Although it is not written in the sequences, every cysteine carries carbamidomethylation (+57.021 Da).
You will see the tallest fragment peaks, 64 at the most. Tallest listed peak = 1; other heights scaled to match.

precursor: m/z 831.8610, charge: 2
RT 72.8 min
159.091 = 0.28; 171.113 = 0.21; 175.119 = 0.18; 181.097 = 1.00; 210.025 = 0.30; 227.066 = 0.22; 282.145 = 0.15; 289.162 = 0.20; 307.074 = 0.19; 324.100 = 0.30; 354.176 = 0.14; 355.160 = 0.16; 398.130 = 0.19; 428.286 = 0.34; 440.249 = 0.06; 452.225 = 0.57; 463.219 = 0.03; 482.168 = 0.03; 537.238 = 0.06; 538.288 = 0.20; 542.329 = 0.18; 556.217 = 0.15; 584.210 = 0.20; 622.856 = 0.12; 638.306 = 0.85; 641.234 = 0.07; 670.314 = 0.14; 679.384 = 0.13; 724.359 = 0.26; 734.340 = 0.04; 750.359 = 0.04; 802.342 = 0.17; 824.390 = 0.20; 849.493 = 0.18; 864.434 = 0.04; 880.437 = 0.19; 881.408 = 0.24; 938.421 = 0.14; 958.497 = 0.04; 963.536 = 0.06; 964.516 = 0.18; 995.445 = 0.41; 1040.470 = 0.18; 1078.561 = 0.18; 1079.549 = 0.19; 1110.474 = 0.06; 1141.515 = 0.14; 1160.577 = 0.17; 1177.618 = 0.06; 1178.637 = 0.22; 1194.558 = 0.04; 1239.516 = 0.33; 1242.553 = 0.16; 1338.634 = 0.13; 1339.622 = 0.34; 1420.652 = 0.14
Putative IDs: {"YCPTTCGVADYLN[Deamidated]K": 0.95}
Calculated monoisotopic mass: 1661.7065 Da | Mass error: +0.5 ppm | Explained intensity: 17% | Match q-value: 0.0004 | Observed mass: 1661.707 Da | Order not fixed by the main ion series: Y1-C2, G7-V8, A9-D10, Y11-K14
Interpreted peaks: 1339.622 y12, 324.100 b2, 724.359 y6, 538.288 y4, 880.437 y8, 1040.470 y9, 1242.553 y11, 1141.515 y10, 670.314 y12^2

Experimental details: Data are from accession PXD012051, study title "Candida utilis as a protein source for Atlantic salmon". Source species: Salmo salar. Sample conditions: material: blood plasma. The protease used was trypsin. Spectra were acquired on Q Exactive.